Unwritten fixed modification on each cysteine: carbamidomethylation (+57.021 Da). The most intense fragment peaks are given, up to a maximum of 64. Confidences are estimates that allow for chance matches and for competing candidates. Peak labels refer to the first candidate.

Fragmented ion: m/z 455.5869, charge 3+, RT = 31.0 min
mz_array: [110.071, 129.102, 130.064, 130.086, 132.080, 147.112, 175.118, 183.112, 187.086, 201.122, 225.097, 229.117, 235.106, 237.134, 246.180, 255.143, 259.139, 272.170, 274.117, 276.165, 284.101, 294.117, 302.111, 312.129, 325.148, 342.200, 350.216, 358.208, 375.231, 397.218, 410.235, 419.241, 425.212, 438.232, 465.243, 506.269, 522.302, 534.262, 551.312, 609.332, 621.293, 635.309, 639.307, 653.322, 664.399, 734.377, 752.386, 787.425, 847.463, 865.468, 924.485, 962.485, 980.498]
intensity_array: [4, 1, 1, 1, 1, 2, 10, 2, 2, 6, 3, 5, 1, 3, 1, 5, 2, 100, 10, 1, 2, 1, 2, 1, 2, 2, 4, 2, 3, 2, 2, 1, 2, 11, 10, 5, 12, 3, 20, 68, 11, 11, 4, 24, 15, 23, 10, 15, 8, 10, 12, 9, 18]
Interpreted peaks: 175.118 [y1 +R], 272.170 [y2 +P], 787.425 [y7], 924.485 [y8 +H], 229.117 [b2 +ID], 342.200 [b3 +L], 752.386 [b7], 865.468 [b8 +I], 255.143 [y2-NH3], 734.377 [b7-H2O], 847.463 [b8-H2O], 201.122 [a2], 225.097 [HS internal], 237.134 [VH internal], 294.117 [HSS-H2O internal], 312.129 [HSS internal], 350.216 [LVH internal], 425.212 [HSSI internal], 465.243 [DLVH internal], 110.071 [immonium H]
Interpretation: IDLVHSSILDPR
Conf.: almost certain
Modifications: none; Theoretical neutral mass: 1363.7460 Da; Precursor error: -5.2 ppm; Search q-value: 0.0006; Observed mass: 1363.739 Da; Order not fixed by the main ion series: I1-D2, L9-D10

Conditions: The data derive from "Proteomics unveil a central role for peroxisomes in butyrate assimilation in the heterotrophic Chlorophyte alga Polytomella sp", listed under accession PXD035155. Organism of origin: Polytomella sp. SAG 198.80. Recorded for this sample: strain: SAG 198.80; material: cells; medium: HAP medium with acetate (1 gC/L); time: exponential growth phase. Digestion: trypsin. Which instrument? Q Exactive HF.